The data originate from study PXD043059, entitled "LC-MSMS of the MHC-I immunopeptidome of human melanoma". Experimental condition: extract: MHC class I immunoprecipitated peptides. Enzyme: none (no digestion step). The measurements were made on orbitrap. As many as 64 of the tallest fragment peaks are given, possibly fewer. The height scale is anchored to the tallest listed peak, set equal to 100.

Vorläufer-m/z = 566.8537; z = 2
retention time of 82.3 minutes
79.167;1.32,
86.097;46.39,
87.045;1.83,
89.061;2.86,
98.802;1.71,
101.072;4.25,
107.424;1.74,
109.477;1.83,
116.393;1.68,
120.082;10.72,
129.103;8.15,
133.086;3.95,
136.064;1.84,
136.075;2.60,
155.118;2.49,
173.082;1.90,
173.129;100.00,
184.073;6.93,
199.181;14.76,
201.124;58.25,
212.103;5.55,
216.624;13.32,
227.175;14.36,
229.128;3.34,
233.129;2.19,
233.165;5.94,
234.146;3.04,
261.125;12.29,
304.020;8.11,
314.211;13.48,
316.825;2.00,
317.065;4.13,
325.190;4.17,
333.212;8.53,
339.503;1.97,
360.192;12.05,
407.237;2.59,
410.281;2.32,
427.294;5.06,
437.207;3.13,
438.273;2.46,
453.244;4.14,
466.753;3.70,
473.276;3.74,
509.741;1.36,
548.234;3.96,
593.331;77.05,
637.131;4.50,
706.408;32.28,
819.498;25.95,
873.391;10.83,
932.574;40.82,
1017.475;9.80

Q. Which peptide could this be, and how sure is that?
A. TVILLPYVSK
Estimated confidence: near certain

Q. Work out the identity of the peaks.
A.
| m/z | ion |
|---|---|
| 86.097 | immonium L/I |
| 129.103 | y1-18 |
| 136.075 | immonium Y |
| 173.129 | a2 |
| 199.181 | internal-IL-28 |
| 201.124 | b2 |
| 227.175 | internal-IL |
| 233.129 | internal-PY-28 |
| 234.146 | y2 |
| 261.125 | internal-PY |
| 314.211 | b3 |
| 333.212 | y3 |
| 360.192 | internal-PYV |
| 427.294 | b4 |
| 473.276 | internal-LPYV |
| 593.331 | y5 |
| 706.408 | y6 |
| 819.498 | y7 |
| 932.574 | y8 |

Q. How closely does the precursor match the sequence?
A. From the calculated m/z, 566.8524, an error of +2.2 ppm follows.